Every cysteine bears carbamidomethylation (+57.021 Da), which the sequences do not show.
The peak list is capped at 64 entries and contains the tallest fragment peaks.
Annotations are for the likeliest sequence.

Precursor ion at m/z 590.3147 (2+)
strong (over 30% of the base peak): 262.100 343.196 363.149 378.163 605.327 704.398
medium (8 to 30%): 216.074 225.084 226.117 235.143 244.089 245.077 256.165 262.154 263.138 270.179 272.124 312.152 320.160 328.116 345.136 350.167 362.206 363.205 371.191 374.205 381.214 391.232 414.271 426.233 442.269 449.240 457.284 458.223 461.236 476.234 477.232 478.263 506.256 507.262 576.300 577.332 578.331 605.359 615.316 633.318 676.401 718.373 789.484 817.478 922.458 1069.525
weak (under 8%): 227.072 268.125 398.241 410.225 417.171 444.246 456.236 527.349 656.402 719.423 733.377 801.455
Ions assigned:
262.100: y2
363.149: y3
476.234: y4
343.196: b3
442.269: b4
605.327: b5
704.398: b6
817.478: b7
244.089: y2-H2O
245.077: y2-NH3
345.136: y3-H2O
458.223: y4-H2O
414.271: a4
577.332: a5
676.401: a6
789.484: a7
362.206: int(VYV)
378.163: int(DVY)
477.232: int(DVYV)
506.256: int(KDVY)
Assignment: VKDVYVITDQ
Conf.: 99%
Modified residues: none | Calculated mass: 1178.6183 Da | Precursor mass error: -2.9 ppm | Protein: Transmembrane glycoprotein NMB (Gpnmb, Q99P91)

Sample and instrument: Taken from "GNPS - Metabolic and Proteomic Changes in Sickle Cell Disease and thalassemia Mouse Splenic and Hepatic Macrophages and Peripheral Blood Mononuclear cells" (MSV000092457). Biological source: Mus musculus. Digested with trypsin. For these measurements the instrument was timsTOF Pro 2.